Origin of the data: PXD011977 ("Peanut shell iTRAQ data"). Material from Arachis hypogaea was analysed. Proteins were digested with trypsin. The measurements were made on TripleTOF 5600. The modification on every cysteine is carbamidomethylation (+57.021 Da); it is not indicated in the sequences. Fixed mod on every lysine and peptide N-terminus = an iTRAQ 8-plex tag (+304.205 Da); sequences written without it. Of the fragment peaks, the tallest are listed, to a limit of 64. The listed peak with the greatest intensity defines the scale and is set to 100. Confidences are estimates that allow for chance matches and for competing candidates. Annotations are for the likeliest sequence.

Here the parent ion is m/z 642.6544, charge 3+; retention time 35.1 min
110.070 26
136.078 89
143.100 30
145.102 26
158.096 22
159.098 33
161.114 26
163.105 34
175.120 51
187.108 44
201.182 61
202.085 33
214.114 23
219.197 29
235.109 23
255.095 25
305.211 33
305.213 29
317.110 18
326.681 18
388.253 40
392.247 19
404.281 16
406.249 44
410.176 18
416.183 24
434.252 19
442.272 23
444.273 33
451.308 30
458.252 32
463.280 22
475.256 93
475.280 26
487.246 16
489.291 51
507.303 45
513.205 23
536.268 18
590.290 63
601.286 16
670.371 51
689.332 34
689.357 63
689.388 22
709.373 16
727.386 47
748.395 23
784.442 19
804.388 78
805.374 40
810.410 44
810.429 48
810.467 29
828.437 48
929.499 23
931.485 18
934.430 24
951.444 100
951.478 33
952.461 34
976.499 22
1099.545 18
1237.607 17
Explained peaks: y1+ +R = 175.120, y4+ +SNV = 475.256, y5+ +D = 590.290, y6+ +V = 689.357, y7+ +D = 804.388, y8+ +F = 951.444, b2+ +TT = 507.303, b3+ +Y = 670.371, b4+ +G = 727.386, b5+ +T = 828.437, b8+ +FFD = 1237.607, y8-NH3+ = 934.430, b2-H2O+ = 489.291, b4-H2O+ = 709.373, b5-H2O+ = 810.429, int(DSN) = 317.110, Y immonium = 136.078, whole tag = 305.213
Peptide matches: {"TTYGTFFDVDSNVR": "high, 99%"}
Modified residues: only the fixed ones; Bond coverage: 10 of 13; From protein: Uncharacterized protein (Ahy_A08g038747, A0A445BU92); Taxon: Arachis hypogaea; Observed mass: 1924.941 Da; Order not fixed by the main ion series: T1-T2, S11-V13